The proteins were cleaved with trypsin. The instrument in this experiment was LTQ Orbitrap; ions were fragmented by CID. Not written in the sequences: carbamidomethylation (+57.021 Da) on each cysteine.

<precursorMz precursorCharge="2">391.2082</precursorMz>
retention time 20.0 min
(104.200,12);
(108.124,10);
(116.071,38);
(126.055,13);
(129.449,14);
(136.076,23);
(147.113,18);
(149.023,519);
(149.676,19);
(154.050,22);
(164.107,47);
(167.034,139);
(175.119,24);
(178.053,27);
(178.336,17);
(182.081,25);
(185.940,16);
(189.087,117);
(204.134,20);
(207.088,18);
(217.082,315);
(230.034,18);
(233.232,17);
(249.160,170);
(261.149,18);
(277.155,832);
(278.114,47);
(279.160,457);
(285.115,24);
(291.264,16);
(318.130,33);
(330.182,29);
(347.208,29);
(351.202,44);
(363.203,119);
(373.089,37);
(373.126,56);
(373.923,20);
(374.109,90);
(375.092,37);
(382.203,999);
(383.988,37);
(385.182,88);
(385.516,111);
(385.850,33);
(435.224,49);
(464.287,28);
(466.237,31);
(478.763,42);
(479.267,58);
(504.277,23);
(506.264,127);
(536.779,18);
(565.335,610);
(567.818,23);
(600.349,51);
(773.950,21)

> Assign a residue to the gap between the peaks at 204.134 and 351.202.
The observed gap, 147.068, agrees with the residue mass of phenylalanine (F), 147.068.

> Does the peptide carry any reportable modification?
No modifications to list.

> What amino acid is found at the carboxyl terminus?
Lysine, symbol K.

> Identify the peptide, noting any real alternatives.
SETIFGK
Confidence: 90%

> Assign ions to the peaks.
parent-H2O^2 = 382.20, y5 = 565.34, b2 = 217.08, a2 = 189.09, y3 = 351.20, b3 = 318.13, y4 = 464.29, y2 = 204.13, y1 = 147.11

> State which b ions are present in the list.
b2 and b3.

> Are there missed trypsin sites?
It has none.

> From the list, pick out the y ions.
y1, y2, y3, y4 and y5.